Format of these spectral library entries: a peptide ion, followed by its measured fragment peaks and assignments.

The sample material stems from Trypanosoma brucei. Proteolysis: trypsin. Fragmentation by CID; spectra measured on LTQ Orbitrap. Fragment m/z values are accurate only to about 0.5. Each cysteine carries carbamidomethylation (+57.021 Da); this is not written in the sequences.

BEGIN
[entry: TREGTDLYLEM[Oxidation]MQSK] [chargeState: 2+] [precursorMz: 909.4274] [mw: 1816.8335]
| mass/charge | rel. int. | Annotation |
| --- | --- | --- |
| 344.39 | 1.6 |  |
| 493.53 | 1.6 |  |
| 616.60 | 1.1 |  |
| 639.98 | 2.0 |  |
| 660.32 | 11.9 | b6 |
| 661.47 | 2.4 | b6 iso1 |
| 751.27 | 1.0 |  |
| 769.35 | 1.6 | y6 |
| 771.39 | 1.0 |  |
| 773.44 | 1.6 |  |
| 827.28 | 1.2 |  |
| 828.45 | 1.8 |  |
| 856.07 | 2.8 |  |
| 859.15 | 1.5 |  |
| 867.78 | 1.0 |  |
| 868.73 | 9.6 |  |
| 877.63 | 100.0 |  |
| 878.95 | 2.1 |  |
| 880.08 | 1.4 |  |
| 882.48 | 2.3 | y7 |
| 887.67 | 5.3 |  |
| 888.64 | 1.3 |  |
| 891.68 | 5.6 |  |
| 892.66 | 1.9 |  |
| 899.78 | 1.3 |  |
| 936.47 | 2.8 | b8 |
| 941.10 | 1.1 |  |
| 1045.47 | 1.6 |  |
| 1049.53 | 7.8 | b9 |
| 1094.86 | 3.6 |  |
| 1095.74 | 1.9 |  |
| 1158.42 | 6.7 | y9 |
| 1159.63 | 2.8 |  |
| 1178.51 | 4.9 | b10 |
| 1325.46 | 1.6 |  |
| 1326.53 | 1.1 |  |
| 1456.74 | 1.0 |  |
| 1457.61 | 1.8 |  |
| 1585.67 | 1.2 |  |
END
Confidence: 0.85
Alternatives: TREGTDLYLEMM[Oxidation]QSK, probability 0.15

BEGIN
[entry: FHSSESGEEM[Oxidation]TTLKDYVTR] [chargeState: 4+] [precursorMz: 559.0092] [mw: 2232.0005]
| mass/charge | rel. int. | Annotation |
| --- | --- | --- |
| 268.07 | 9.4 |  |
| 366.93 | 9.7 | b7++ |
| 375.39 | 25.8 | y3 |
| 391.90 | 9.5 |  |
| 404.07 | 10.9 |  |
| 409.79 | 8.9 |  |
| 422.27 | 28.2 |  |
| 426.98 | 9.6 |  |
| 431.25 | 55.2 | b8++ |
| 431.91 | 10.8 |  |
| 445.06 | 25.6 |  |
| 452.53 | 21.0 |  |
| 458.46 | 39.2 | y11+++ |
| 478.66 | 11.9 |  |
| 485.29 | 9.4 |  |
| 486.59 | 12.4 |  |
| 495.88 | 24.4 | b9++ |
| 498.36 | 8.9 |  |
| 499.24 | 12.4 |  |
| 500.18 | 12.6 |  |
| 501.25 | 10.1 |  |
| 510.11 | 8.7 |  |
| 514.35 | 23.8 |  |
| 515.22 | 9.4 |  |
| 520.49 | 53.5 |  |
| 523.17 | 33.2 |  |
| 525.35 | 9.5 |  |
| 531.55 | 13.3 |  |
| 536.72 | 12.4 |  |
| 537.60 | 19.3 |  |
| 538.67 | 19.9 |  |
| 541.06 | 40.6 |  |
| 541.85 | 8.9 |  |
| 542.49 | 10.1 |  |
| 543.53 | 27.2 |  |
| 545.82 | 100.0 |  |
| 546.60 | 15.9 |  |
| 547.53 | 15.7 |  |
| 548.42 | 15.9 |  |
| 549.85 | 72.9 |  |
| 550.63 | 21.5 |  |
| 588.26 | 19.0 | b5 |
| 611.17 | 13.9 |  |
| 613.52 | 9.6 |  |
| 620.54 | 21.8 |  |
| 622.51 | 40.5 | y10++ |
| 623.47 | 10.8 |  |
| 637.95 | 11.1 |  |
| 652.33 | 9.0 |  |
| 653.36 | 18.2 | y5 |
| 654.41 | 9.3 | y5 iso1 |
| 675.30 | 21.3 | b6 |
| 677.64 | 9.2 |  |
| 678.30 | 21.6 |  |
| 686.99 | 90.4 | y11++ |
| 687.65 | 63.7 |  |
| 701.94 | 14.0 |  |
| 742.38 | 12.7 |  |
| 751.53 | 31.0 | y12++ |
| 757.26 | 8.8 |  |
| 779.97 | 22.1 | y13++ |
| 780.58 | 8.8 |  |
| 848.59 | 39.3 | b15++ |
| 921.52 | 9.8 |  |
END
Confidence: 0.99

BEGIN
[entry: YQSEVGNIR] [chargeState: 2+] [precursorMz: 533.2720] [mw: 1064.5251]
| mass/charge | rel. int. | Annotation |
| --- | --- | --- |
| 181.24 | 4.8 |  |
| 258.11 | 2.8 |  |
| 272.26 | 7.3 |  |
| 275.07 | 12.0 | b2-NH3 |
| 276.09 | 2.2 |  |
| 288.16 | 1.9 |  |
| 292.10 | 27.6 | b2 |
| 293.04 | 3.4 |  |
| 344.18 | 3.4 | y6++ |
| 379.25 | 3.3 | b3 |
| 386.25 | 1.5 |  |
| 394.77 | 5.7 |  |
| 418.13 | 2.2 |  |
| 425.48 | 1.6 |  |
| 426.11 | 2.8 |  |
| 427.01 | 1.5 |  |
| 442.58 | 3.6 |  |
| 443.53 | 3.0 |  |
| 446.88 | 3.1 |  |
| 447.84 | 2.3 |  |
| 452.01 | 3.9 |  |
| 455.24 | 1.5 |  |
| 459.29 | 22.9 | y4 |
| 460.49 | 5.6 | y4 iso1 |
| 469.17 | 3.3 |  |
| 475.71 | 5.6 |  |
| 476.52 | 1.7 |  |
| 486.86 | 2.1 |  |
| 490.19 | 7.1 | b4-H2O |
| 491.31 | 3.2 |  |
| 491.99 | 3.8 |  |
| 492.70 | 4.0 |  |
| 493.48 | 1.6 |  |
| 500.88 | 1.8 |  |
| 507.03 | 5.2 |  |
| 508.31 | 4.8 | b4 |
| 509.32 | 3.0 |  |
| 509.92 | 2.8 |  |
| 511.17 | 1.8 |  |
| 515.10 | 12.4 |  |
| 515.96 | 48.0 |  |
| 516.90 | 2.5 |  |
| 518.93 | 3.4 |  |
| 520.88 | 4.9 |  |
| 524.24 | 87.1 | precursor-H2O++ |
| 524.92 | 18.9 |  |
| 558.32 | 13.8 | y5 |
| 559.27 | 6.3 | y5 iso1 |
| 562.13 | 2.1 |  |
| 589.24 | 3.9 | b5-H2O |
| 607.33 | 4.4 | b5 |
| 608.07 | 2.8 |  |
| 612.63 | 2.0 |  |
| 628.78 | 1.5 |  |
| 687.45 | 13.8 | y6 |
| 688.42 | 2.7 | y6 iso1 |
| 726.64 | 2.0 |  |
| 756.38 | 11.9 | y7-H2O |
| 757.43 | 6.8 |  |
| 774.42 | 100.0 | y7 |
| 775.42 | 27.1 | y7 iso1 |
| 794.29 | 8.5 |  |
| 795.38 | 1.6 |  |
| 866.39 | 6.3 |  |
END
Confidence: 0.99

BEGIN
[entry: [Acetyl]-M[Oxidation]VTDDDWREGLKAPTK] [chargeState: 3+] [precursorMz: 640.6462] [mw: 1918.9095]
| mass/charge | rel. int. | Annotation |
| --- | --- | --- |
| 190.13 | 3.3 | b1 |
| 289.13 | 1.6 |  |
| 345.25 | 1.1 |  |
| 357.78 | 1.7 |  |
| 390.13 | 1.5 |  |
| 416.38 | 1.3 |  |
| 500.52 | 1.5 |  |
| 540.86 | 3.6 |  |
| 544.62 | 3.7 |  |
| 546.32 | 1.5 |  |
| 555.73 | 2.3 |  |
| 565.57 | 1.3 |  |
| 572.07 | 4.5 |  |
| 577.93 | 25.0 | y15+++ |
| 578.90 | 1.5 |  |
| 584.51 | 1.8 |  |
| 589.17 | 1.3 |  |
| 590.42 | 1.0 |  |
| 593.67 | 14.6 | y10++ |
| 594.58 | 2.2 |  |
| 605.62 | 1.8 |  |
| 607.81 | 1.5 |  |
| 613.55 | 8.0 |  |
| 615.69 | 1.1 |  |
| 617.10 | 1.0 |  |
| 619.61 | 64.5 |  |
| 620.71 | 2.8 |  |
| 622.19 | 2.2 |  |
| 623.22 | 6.1 | b10-H2O++ |
| 626.42 | 3.2 |  |
| 628.86 | 3.2 |  |
| 631.68 | 2.1 |  |
| 632.80 | 1.2 |  |
| 699.90 | 2.8 |  |
| 708.54 | 9.1 | y12++ |
| 717.23 | 1.1 |  |
| 756.56 | 4.2 |  |
| 758.03 | 1.5 |  |
| 766.18 | 23.4 | y13++ |
| 767.17 | 3.2 |  |
| 768.61 | 1.0 |  |
| 784.39 | 1.5 |  |
| 798.84 | 1.3 |  |
| 801.92 | 1.2 |  |
| 807.70 | 8.4 | y14-H2O++ |
| 808.51 | 2.6 |  |
| 814.36 | 1.4 |  |
| 816.61 | 51.1 | y14++ |
| 817.46 | 16.1 |  |
| 823.41 | 3.8 |  |
| 832.73 | 7.9 |  |
| 835.53 | 1.0 |  |
| 857.15 | 16.7 | y15-H2O++ |
| 858.10 | 5.1 |  |
| 866.19 | 100.0 | y15++ |
| 867.06 | 29.8 |  |
| 878.51 | 1.4 |  |
| 887.44 | 1.7 |  |
| 888.28 | 2.1 |  |
| 1064.66 | 1.2 |  |
| 1187.54 | 1.1 |  |
| 1206.64 | 1.6 |  |
END
Confidence: 0.99